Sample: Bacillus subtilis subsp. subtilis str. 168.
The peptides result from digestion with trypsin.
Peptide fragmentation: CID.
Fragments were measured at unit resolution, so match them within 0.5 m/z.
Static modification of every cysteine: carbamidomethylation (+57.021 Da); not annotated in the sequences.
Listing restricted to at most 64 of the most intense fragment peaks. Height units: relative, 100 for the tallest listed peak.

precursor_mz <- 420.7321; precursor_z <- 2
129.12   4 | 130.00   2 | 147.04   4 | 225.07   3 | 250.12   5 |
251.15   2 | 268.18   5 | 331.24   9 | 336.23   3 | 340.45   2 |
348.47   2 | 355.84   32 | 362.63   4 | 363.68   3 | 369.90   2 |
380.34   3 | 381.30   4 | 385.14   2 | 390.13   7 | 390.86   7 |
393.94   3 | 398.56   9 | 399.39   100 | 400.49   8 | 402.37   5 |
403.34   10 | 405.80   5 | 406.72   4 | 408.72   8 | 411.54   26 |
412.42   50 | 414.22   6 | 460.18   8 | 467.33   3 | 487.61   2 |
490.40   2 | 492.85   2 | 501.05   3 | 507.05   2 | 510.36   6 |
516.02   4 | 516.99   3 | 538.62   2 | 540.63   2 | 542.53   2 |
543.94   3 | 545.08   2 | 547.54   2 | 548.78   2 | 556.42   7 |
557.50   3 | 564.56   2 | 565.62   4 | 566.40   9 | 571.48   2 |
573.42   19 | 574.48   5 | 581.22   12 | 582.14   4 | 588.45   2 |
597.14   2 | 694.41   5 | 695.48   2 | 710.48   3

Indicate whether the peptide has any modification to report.
Affirmative: carbamylation on the N-terminus.

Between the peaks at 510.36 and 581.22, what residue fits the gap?
Delta = 70.86; match: alanine (A) (residue mass 71.04).

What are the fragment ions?
y_1-H2O at 129.12, y_1 at 147.04, b_2-H2O at 250.12, b_2 at 268.18, y_3 at 331.24, y_6(2+) at 355.84, b_3 at 381.30, precursor-H2O(2+) at 411.54, b_4 at 510.36, y_5 at 573.42, y_5 iso1 at 574.48, b_5 at 581.22, b_5 iso1 at 582.14, b_6 at 694.41, b_6 iso1 at 695.48, y_6 at 710.48

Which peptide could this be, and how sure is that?
  (+43.01)-SHIEALK: good

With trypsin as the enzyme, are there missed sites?
The peptide contains none.

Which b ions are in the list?
b2, b3, b4, b5 and b6.

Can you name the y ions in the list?
y1, y3, y5 and y6.